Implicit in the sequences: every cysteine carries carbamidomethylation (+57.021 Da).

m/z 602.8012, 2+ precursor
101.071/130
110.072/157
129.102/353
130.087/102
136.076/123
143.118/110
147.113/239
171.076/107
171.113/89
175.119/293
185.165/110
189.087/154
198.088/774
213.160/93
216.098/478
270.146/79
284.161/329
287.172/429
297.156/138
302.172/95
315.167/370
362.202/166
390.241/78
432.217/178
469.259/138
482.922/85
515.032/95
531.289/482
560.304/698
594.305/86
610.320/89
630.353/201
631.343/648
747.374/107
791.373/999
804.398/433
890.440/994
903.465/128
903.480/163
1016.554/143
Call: GSAVVCAPTSAGK
Posterior probability: 99%
Formula: C49H85N15O18S | Calculated mass: 1203.5918 Da | Protein match: ATP-dependent DEAD/H RNA helicase, putative (Tb03.48O8.220, Q582X2) | Protein's organism: Trypanosoma brucei
Peaks accounted for: 129.102 y1-H2O, 130.087 y1-NH3, 143.118 int. AV-CO, 147.113 y1, 171.076 int. TS-H2O, 171.113 int. AV, 189.087 int. TS, 198.088 b3-H2O, 216.098 b3, 270.146 int. APT, 287.172 a4, 297.156 b4-H2O, 315.167 b4, 362.202 y4, 560.304 y6, 631.343 y7, 791.373 y8, 890.440 y9

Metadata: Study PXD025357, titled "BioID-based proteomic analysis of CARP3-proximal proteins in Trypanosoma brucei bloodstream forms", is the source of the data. The biological source of the sample is Trypanosoma brucei. The sample: material: cells; time: bloodstream form. Digest: trypsin. MS used: Q Exactive. The peak lists were processed by MaxQuant, which moves fragments of known charge to their 1+ m/z.